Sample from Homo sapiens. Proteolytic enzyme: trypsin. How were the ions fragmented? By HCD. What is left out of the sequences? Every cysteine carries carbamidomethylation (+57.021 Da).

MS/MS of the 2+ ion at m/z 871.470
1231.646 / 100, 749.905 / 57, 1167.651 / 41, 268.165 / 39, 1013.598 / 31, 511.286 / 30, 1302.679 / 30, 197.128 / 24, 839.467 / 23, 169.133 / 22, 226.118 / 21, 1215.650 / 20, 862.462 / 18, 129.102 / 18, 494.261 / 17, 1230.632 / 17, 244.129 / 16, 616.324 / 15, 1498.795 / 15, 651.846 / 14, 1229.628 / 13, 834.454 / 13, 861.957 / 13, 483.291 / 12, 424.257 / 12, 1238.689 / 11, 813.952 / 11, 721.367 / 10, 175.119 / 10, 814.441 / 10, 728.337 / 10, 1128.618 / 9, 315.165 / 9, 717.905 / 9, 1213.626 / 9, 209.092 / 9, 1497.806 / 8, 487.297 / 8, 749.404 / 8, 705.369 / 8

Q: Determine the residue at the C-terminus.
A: The residue is arginine (R).

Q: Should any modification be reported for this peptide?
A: Yes, it has oxidation on M12.

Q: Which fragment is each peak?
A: int(PV-CO) at 169.133, y1+ at 175.119, int(PV) at 197.128, b2-H2O+ at 226.118, b2+ at 244.129, int(PVA) at 268.165, a5+ at 483.291, y4+ at 487.297, b5-NH3+ at 494.261, b5+ at 511.286, y11++ at 616.324, y12++ at 651.846, y14-CH4SO++ at 717.905, y6+ at 721.367, y14++ at 749.905, y15++ at 813.952, y7+ at 834.454, prec-CH4SO++ at 839.467, prec-H2O++ at 862.462, y11-CH4SO+ at 1167.651, y11-H2O+ at 1213.626, y11+ at 1231.646, y12-CH4SO+ at 1238.689, y12+ at 1302.679, y14+ at 1498.795

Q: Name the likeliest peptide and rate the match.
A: DKPVAPSNVLSM(+15.99)AQLR
P(correct): 99%

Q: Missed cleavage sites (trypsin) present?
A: No missed cleavages.

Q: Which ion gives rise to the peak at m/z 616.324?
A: The ion observed at m/z 616.324 is y11++. It represents the last 11 residues (PSNVLSMAQLR), charge 2+.

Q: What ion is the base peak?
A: The signal at m/z 1231.646 corresponds to y11+, namely the last 11 residues (PSNVLSMAQLR), charge 1+.

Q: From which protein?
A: DNA-directed RNA polymerase III subunit RPC5 (POLR3E, Q9NVU0), residues 259 to 274.